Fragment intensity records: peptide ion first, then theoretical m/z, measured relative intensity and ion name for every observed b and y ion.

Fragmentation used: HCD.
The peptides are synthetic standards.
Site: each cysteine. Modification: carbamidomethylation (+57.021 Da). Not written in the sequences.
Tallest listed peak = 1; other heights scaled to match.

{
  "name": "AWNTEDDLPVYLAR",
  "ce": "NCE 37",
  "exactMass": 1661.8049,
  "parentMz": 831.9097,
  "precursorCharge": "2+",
  "productMz": [175.119,246.156,258.124,359.240,372.167,473.214,522.303,621.372,718.425,831.509,946.536,1061.563,1190.605,1291.653,1405.696],
  "RelativeIntensity": [0.170,0.110,0.430,0.120,0.080,0.020,0.130,0.050,1.000,0.740,0.350,0.430,0.290,0.250,0.150],
  "annotation": ["y1+","y2+","b2+","y3+","b3+","b4+","y4+","y5+","y6+","y7+","y8+","y9+","y10+","y11+","y12+"]
}

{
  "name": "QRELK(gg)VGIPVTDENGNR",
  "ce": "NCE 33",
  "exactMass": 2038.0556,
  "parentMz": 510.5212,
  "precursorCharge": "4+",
  "productMz": [175.119,285.167,346.183,385.219,412.247,414.210,434.754,445.930,460.226,463.264,501.236,519.806,527.294,568.333,589.269,617.867,704.296,769.432,805.344,868.500,904.412,925.521,1038.605],
  "RelativeIntensity": [0.190,0.040,0.450,0.100,0.100,0.130,0.080,0.050,0.840,0.130,0.120,0.660,0.340,0.180,0.700,0.060,0.770,0.190,1.000,0.140,0.100,0.160,0.370],
  "annotation": ["y1+","b2+","y3+","b5++","b10+++","b3+","b6++","b11+++","y4+","b7++","y9++","b8++","b4+","b9++","y5+","b10++","y6+","b5+","y7+","b6+","y8+","b7+","b8+"]
}

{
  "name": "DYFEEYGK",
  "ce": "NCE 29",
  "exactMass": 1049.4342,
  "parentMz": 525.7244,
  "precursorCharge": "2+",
  "productMz": [147.113,204.134,279.098,367.198,386.679,496.240,625.283,772.351],
  "RelativeIntensity": [0.060,0.080,0.180,0.180,0.040,0.170,0.330,1.000],
  "annotation": ["y1+","y2+","b2+","y3+","y6++","y4+","y5+","y6+"]
}

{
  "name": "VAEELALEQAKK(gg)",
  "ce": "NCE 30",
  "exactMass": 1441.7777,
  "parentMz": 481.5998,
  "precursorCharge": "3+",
  "productMz": [171.113,261.156,294.677,300.155,359.198,389.251,415.740,429.198,451.259,460.288,507.801,542.282,572.322,588.346,613.319,636.843,672.362,717.389,726.403,830.473,855.446,901.510,1014.594,1143.637],
  "RelativeIntensity": [1.000,0.340,0.020,0.230,0.030,0.490,0.150,0.240,0.110,0.660,0.080,0.200,0.130,0.580,0.340,0.020,0.070,0.960,0.070,0.720,0.020,0.560,0.130,0.040],
  "annotation": ["b2+","y1+","y4++","b3+","y5++","y2+","y6++","b4+","y7++","y3+","y8++","b5+","y9++","y4+","b6+","y10++","y11++","y5+","b7+","y6+","b8+","y7+","y8+","y9+"]
}

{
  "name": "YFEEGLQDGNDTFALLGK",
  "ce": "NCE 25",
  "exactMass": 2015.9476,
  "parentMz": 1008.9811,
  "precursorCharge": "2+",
  "productMz": [147.113,204.134,311.139,317.218,430.302,440.182,501.340,569.224,626.246,639.820,648.408,696.362,724.873,739.330,749.456,789.394,853.915,864.483,867.388,927.449,978.525,982.415,1035.547,1039.437,1150.574,1153.480,1268.507,1278.632,1369.554,1391.717,1448.738,1516.623,1577.781,1587.660,1700.744,1706.823,1813.828],
  "RelativeIntensity": [0.110,0.930,0.470,0.810,0.450,0.390,0.320,0.270,0.170,0.080,0.110,0.020,0.020,0.360,0.140,0.180,0.260,0.120,0.210,0.060,0.110,0.190,0.560,0.030,1.000,0.050,0.040,0.760,0.030,0.200,0.530,0.030,0.220,0.080,0.080,0.090,0.070],
  "annotation": ["y1+","y2+","b2+","y3+","y4+","b3+","y5+","b4+","b5+","y12++","y6+","y13++","y14++","b6+","y7+","y15++","y16++","y8+","b7+","y17++","y9+","b8+","y10+","b9+","y11+","b10+","b11+","y12+","b12+","y13+","y14+","b13+","y15+","b14+","b15+","y16+","b16+"]
}

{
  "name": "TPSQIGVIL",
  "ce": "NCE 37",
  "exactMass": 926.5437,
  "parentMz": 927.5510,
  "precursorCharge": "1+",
  "productMz": [199.108,245.186,286.140,414.198,527.282,584.304,683.372],
  "RelativeIntensity": [0.560,0.110,0.220,1.000,0.160,0.230,0.050],
  "annotation": ["b2+","y2+","b3+","b4+","b5+","b6+","b7+"]
}

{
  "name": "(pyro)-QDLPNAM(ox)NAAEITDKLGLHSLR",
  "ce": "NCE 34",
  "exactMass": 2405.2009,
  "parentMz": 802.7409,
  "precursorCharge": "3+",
  "productMz": [175.119,227.066,256.651,288.203,340.150,341.703,375.235,398.245,437.203,462.293,512.294,519.806,551.246,570.330,622.283,625.378,626.872,682.399,691.394,726.912,762.431,795.484,819.452,892.970,923.578,928.488,985.510,1034.036,1038.605,1139.653,1252.737,1381.780,1452.817,1523.854],
  "RelativeIntensity": [0.280,0.030,0.030,0.050,0.060,0.050,0.240,0.080,0.030,0.190,0.350,0.050,0.110,0.160,0.240,0.120,0.160,1.000,0.090,0.290,0.170,0.550,0.220,0.110,0.290,0.150,0.120,0.050,0.230,0.440,0.190,0.160,0.120,0.050],
  "annotation": ["y1+","b2+","y4++","y2+","b3+","y6++","y3+","y7++","b4+","y8++","y4+","y9++","b5+","y10++","b6+","y5+","y11++","y6+","y12++","y13++","y14++","y7+","y15++","y16++","y8+","y17++","y18++","y19++","y9+","y10+","y11+","y12+","y13+","y14+"]
}

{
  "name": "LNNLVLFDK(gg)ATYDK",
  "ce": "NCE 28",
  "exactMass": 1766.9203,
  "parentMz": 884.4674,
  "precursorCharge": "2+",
  "productMz": [147.113,228.134,262.140,342.177,425.203,455.261,526.251,554.330,597.288,667.414,770.904,827.925,839.426,954.453,1101.521,1214.605,1242.684,1313.674,1426.758,1540.801],
  "RelativeIntensity": [0.050,0.290,0.070,0.560,0.100,0.280,0.120,0.190,0.100,0.050,0.070,0.050,0.130,0.240,0.590,1.000,0.020,0.570,0.120,0.040],
  "annotation": ["y1+","b2+","y2+","b3+","y3+","b4+","y4+","b5+","y5+","b6+","y12++","y13++","y6+","y7+","y8+","y9+","b10+","y10+","y11+","y12+"]
}

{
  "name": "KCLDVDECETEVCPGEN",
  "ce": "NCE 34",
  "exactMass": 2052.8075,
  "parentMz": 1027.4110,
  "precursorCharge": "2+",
  "productMz": [133.061,262.103,289.133,319.125,402.217,416.178,517.244,576.208,616.312,625.755,731.339,860.382,1020.412,1149.455,1250.503,1379.545,1478.614],
  "RelativeIntensity": [0.090,0.050,0.020,0.080,0.030,1.000,0.070,0.250,0.100,0.010,0.100,0.080,0.040,0.060,0.040,0.060,0.030],
  "annotation": ["y1+","y2+","b2+","y3+","b3+","y4+","b4+","y5+","b5+","b10++","b6+","b7+","b8+","b9+","b10+","b11+","b12+"]
}

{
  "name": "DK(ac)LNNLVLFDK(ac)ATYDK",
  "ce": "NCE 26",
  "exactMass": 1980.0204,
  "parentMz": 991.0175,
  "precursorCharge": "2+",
  "productMz": [147.113,262.140,286.140,399.224,425.203,513.267,526.251,597.288,627.310,740.394,767.393,839.462,882.420,952.546,1029.489,1099.615,1142.573,1241.641,1354.725,1468.768,1582.811,1695.895],
  "RelativeIntensity": [0.020,0.080,0.550,0.230,0.110,0.060,0.160,0.130,0.120,0.340,0.140,0.130,0.270,0.070,0.470,0.040,1.000,0.740,0.190,0.150,0.240,0.100],
  "annotation": ["y1+","y2+","b2+","b3+","y3+","b4+","y4+","y5+","b5+","b6+","y6+","b7+","y7+","b8+","y8+","b9+","y9+","y10+","y11+","y12+","y13+","y14+"]
}

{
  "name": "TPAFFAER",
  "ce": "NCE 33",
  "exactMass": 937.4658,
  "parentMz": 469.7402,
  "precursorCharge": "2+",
  "productMz": [175.119,199.108,270.145,304.162,335.171,375.199,417.213,419.216,522.267,669.336,740.373,837.425],
  "RelativeIntensity": [0.230,0.220,0.130,0.030,0.020,0.160,0.010,0.360,0.490,0.860,1.000,0.180],
  "annotation": ["y1+","b2+","b3+","y2+","y5++","y3+","b4+","y7++","y4+","y5+","y6+","y7+"]
}